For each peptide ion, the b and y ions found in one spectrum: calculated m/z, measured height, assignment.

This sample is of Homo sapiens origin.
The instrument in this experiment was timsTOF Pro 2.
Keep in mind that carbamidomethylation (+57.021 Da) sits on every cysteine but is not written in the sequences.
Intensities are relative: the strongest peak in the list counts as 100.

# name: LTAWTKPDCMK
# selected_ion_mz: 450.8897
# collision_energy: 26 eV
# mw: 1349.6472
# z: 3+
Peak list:
438.18 (58) y3
533.25 (27) y8^2
553.21 (28) y4
568.77 (54) y9^2
619.29 (67) y10^2
650.26 (100) y5
778.36 (46) y6
879.41 (42) y7
1065.49 (34) y8

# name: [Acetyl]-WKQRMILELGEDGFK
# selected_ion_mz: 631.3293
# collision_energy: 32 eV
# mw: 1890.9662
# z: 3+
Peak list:
298.14 (71) y5^2
443.24 (54) b6^2
447.71 (64) y8^2
504.26 (55) y9^2
564.31 (37) b8^2
620.85 (100) b9^2
649.36 (22) b10^2
652.29 (12) y6
765.38 (11) y7
885.48 (26) b6
1240.69 (43) b9

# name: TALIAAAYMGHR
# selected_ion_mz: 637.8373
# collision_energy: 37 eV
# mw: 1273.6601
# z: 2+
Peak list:
286.18 (21) b3
369.20 (42) y3
470.30 (43) b5
500.24 (9) y4
612.37 (10) b7
663.30 (37) y5
734.34 (61) y6
805.38 (52) y7
876.41 (100) y8
989.50 (55) y9
1102.58 (12) y10

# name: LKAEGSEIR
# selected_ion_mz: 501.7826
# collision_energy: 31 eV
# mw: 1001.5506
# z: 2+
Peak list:
175.12 (2) y1
242.19 (2) b2
288.20 (12) y2
313.22 (4) b3
417.25 (2) y3
442.27 (1) b4
499.29 (1) b5
504.28 (3) y4
561.30 (37) y5
586.32 (1) b6
690.34 (30) y6
715.36 (1) b7
761.38 (100) y7
828.45 (1) b8
889.47 (2) y8

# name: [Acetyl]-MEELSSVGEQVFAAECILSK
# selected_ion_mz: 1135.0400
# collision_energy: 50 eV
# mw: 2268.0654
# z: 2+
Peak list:
234.14 (22) y2
347.23 (43) y3
432.14 (31) b3
460.31 (85) y4
545.23 (100) b4
620.34 (76) y5
632.26 (47) b5
820.42 (47) y7
875.38 (71) b8
891.46 (10) y8
1004.42 (24) b9
1038.53 (56) y9
1132.48 (26) b10
1137.60 (20) y10
1231.55 (32) b11
1449.66 (28) b13
1451.72 (9) y13
1550.79 (9) y14

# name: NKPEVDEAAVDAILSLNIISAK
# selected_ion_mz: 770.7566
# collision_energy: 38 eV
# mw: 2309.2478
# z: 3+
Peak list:
418.27 (33) y4
442.21 (65) b8^2
527.26 (100) b10^2
531.35 (36) y5
714.43 (20) y14^2
812.38 (20) b7
845.51 (10) y8
954.45 (22) b9
958.59 (77) y9
1071.68 (25) y10
1239.59 (39) b12
1257.74 (21) y12
1356.81 (35) y13

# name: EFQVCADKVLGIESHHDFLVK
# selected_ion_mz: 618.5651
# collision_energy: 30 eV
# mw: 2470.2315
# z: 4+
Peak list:
448.24 (6) y7^2
506.33 (5) y4
556.28 (13) y9^2
621.36 (27) y5
641.33 (100) y11^2
697.88 (7) y12^2
745.37 (19) b13^2
758.42 (6) y6
811.46 (45) y14^2
895.48 (15) y7
982.51 (28) y8
984.50 (6) y17^2
1111.55 (27) y9
1281.66 (16) y11

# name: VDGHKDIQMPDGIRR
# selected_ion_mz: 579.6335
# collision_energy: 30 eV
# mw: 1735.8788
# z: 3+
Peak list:
357.21 (80) y6^2
422.73 (32) y7^2
486.76 (100) y8^2
501.33 (34) y4
543.30 (76) y9^2
600.81 (47) y10^2
616.35 (61) y5
652.30 (16) b6
664.86 (64) y11^2
713.41 (35) y6
761.90 (41) y13^2
765.39 (58) b7
819.41 (15) y14^2
844.45 (42) y7
972.50 (18) y8
1236.57 (28) b11